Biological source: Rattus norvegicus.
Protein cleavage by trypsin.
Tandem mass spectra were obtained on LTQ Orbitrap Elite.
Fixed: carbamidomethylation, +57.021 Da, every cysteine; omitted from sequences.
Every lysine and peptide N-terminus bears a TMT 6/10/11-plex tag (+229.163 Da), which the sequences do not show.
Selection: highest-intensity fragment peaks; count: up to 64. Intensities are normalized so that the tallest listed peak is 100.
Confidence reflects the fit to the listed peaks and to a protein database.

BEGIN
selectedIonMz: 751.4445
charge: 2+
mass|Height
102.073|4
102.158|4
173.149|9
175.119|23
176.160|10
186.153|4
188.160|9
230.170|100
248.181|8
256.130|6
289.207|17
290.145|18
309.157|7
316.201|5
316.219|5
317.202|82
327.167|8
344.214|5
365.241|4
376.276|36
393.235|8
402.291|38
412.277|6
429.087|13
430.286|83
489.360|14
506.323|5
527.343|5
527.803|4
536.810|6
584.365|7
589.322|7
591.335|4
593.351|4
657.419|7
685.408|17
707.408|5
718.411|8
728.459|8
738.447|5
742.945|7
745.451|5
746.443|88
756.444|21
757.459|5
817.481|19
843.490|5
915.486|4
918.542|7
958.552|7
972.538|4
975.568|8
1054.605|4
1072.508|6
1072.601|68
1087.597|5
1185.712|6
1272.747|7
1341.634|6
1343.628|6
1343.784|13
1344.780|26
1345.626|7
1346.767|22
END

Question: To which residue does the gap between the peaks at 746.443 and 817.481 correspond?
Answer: Measured gap 71.038 versus residue mass 71.037: a match to alanine (A).

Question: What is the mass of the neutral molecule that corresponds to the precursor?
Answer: From (m/z − 1.00728) × 2 we get 1500.874 Da.

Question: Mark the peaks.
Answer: 376.276 -> y1 +K; 489.360 -> y2 +L; 746.443 -> y4 +PC; 817.481 -> y5 +A; 1072.601 -> y8 +PGT; 536.810 -> y8++; 593.351 -> y9++ +L; 317.202 -> b1 +S; 430.286 -> b2 +L; 527.343 -> b3 +P; 584.365 -> b4 +G; 685.408 -> b5 +T; 756.444 -> b6 +A; 527.803 -> y8-H2O++; 412.277 -> b2-H2O; 289.207 -> a1; 402.291 -> a2; 256.130 -> int PGT; 327.167 -> int PGTA; 230.170 -> whole tag

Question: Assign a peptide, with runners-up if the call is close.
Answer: SLPGTAPCLK
Confidence in the match: 99%
Competing matches: none close

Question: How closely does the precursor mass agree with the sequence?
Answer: Against the calculated m/z of 751.4443, the error is +0.3 ppm.

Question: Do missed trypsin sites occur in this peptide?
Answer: None present.

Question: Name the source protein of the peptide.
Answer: AMP deaminase 2 (Ampd2, Q02356), residues 45 to 54.